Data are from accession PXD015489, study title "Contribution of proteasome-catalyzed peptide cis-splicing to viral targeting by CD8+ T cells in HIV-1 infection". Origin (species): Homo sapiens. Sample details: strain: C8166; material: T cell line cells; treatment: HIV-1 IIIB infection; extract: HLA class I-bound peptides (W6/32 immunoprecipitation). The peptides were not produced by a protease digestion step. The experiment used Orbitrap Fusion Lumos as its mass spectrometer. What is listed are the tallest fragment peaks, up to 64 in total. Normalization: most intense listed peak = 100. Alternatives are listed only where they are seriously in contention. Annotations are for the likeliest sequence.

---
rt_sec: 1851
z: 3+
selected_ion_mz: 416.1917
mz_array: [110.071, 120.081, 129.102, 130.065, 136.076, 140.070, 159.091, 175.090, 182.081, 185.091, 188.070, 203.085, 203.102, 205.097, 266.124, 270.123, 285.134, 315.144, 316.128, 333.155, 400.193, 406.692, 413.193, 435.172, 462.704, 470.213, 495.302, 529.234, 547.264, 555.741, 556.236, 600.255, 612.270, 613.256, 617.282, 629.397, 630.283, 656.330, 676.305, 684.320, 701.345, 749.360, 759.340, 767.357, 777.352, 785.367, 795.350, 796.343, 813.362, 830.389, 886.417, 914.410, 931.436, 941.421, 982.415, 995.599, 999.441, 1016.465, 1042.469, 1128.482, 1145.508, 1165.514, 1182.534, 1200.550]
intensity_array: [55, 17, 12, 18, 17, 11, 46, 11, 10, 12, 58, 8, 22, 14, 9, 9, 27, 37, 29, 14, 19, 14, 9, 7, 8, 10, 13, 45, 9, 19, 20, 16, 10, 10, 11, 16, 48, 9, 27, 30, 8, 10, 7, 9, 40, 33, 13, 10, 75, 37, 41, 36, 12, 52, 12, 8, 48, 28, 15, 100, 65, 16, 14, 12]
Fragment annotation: 205.10 (y(1)+); 333.16 (y(2)+); 470.21 (y(3)+); 617.28 (y(4)+); 1016.47 (y(7)+); 1145.51 (y(8)+); 630.28 (b(5)+); 777.35 (b(6)+); 914.41 (b(7)+); 1042.47 (b(8)+); 315.14 (y(2)-H2O+); 316.13 (y(2)-NH3+); 600.26 (y(4)-NH3+); 999.44 (y(7)-NH3+); 1128.48 (y(8)-NH3+); 612.27 (b(5)-H2O+); 613.26 (b(5)-NH3+); 759.34 (b(6)-H2O+); 203.10 (a(2)+); 749.36 (a(6)+); 886.42 (a(7)+); 266.12 (internal HQ); 285.13 (internal FH); 400.19 (internal RQD); 413.19 (internal FHQ); 529.23 (internal ERQD); 547.26 (internal RQDF); 110.07 (imm H); 120.08 (imm F); 159.09 (imm W)
Likeliest peptide: TERQDFHQW
ID confidence: 99%
Modifications: none
Mass error: +0.5 ppm
Explained intensity: 57%
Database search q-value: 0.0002
From protein: Fanconi anemia group A protein (FANCA, O15360)
Location: 949-957
Protein's organism: Homo sapiens
Precursor neutral mass: 1245.553 Da